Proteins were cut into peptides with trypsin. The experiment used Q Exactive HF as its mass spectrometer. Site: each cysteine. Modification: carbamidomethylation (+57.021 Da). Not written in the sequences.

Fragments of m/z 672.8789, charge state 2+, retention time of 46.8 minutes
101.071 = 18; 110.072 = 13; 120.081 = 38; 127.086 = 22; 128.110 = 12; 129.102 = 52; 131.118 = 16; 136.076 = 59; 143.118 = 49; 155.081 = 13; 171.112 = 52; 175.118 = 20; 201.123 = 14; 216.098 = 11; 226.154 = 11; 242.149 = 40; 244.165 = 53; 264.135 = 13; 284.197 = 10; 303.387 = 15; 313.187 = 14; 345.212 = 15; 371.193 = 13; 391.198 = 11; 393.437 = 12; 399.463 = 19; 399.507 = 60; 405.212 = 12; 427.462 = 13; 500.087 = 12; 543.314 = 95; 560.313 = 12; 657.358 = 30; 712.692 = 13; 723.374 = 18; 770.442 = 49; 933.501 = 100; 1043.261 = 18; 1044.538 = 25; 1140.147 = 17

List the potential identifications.
VAIQYLNPTTPK
Match confidence: very strong

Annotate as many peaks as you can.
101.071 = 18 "Imm-Q"; 110.072 = 13 "n/a"; 120.081 = 38 "n/a"; 127.086 = 22 "n/a"; 128.110 = 12 "n/a"; 129.102 = 52 "y1-H2O"; 131.118 = 16 "n/a"; 136.076 = 59 "Imm-Y"; 143.118 = 49 "a2"; 155.081 = 13 "n/a"; 171.112 = 52 "b2"; 175.118 = 20 "n/a"; 201.123 = 14 "n/a"; 216.098 = 11 "n/a"; 226.154 = 11 "y2-H2O"; 242.149 = 40 "int(IQ)"; 244.165 = 53 "y2"; 264.135 = 13 "n/a"; 284.197 = 10 "b3"; 303.387 = 15 "n/a"; 313.187 = 14 "int(AIQ)"; 345.212 = 15 "y3"; 371.193 = 13 "n/a"; 391.198 = 11 "int(YLN)"; 393.437 = 12 "n/a"; 399.463 = 19 "n/a"; 399.507 = 60 "n/a"; 405.212 = 12 "int(IQY)"; 427.462 = 13 "n/a"; 500.087 = 12 "n/a"; 543.314 = 95 "y5"; 560.313 = 12 "n/a"; 657.358 = 30 "y6"; 712.692 = 13 "n/a"; 723.374 = 18 "n/a"; 770.442 = 49 "y7"; 933.501 = 100 "y8"; 1043.261 = 18 "n/a"; 1044.538 = 25 "y9-NH3"; 1140.147 = 17 "n/a"

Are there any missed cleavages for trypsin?
Zero.